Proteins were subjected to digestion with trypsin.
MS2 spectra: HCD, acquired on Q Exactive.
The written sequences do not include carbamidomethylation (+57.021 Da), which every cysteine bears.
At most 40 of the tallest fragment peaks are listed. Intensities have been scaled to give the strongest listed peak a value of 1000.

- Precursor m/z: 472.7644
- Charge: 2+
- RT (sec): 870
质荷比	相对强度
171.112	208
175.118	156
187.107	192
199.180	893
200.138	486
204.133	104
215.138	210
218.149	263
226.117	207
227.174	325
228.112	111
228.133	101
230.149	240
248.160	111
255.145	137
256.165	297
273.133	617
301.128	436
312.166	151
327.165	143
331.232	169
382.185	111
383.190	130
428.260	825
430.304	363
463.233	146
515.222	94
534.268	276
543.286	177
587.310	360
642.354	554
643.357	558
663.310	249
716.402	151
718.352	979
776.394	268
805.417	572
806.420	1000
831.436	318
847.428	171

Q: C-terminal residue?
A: The residue is lysine (K).

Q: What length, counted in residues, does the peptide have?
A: 8 residues.

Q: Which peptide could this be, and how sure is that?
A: {"LLMNPQTK": 0.98}

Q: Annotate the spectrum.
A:
  199.180 a2
  227.174 b2
  228.133 y4-H2O(2+)
  230.149 y2-H2O
  248.160 y2
  327.165 int. PQT
  587.310 y5
  718.352 y6
  831.436 y7

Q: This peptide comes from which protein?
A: Heterogeneous nuclear ribonucleoprotein R-like isoform X1 (LOC104213308, A0A1U7VGV6, Nicotiana sylvestris), residues 240 to 247; it is shared, with other genes numbering 1.

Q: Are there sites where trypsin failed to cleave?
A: Missed cleavages: none.

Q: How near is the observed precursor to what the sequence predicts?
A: Calc. m/z 472.7653, error -1.9 ppm.

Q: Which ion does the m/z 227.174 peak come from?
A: m/z 227.174 = b2; the first 2 residues (LL), charge 1+.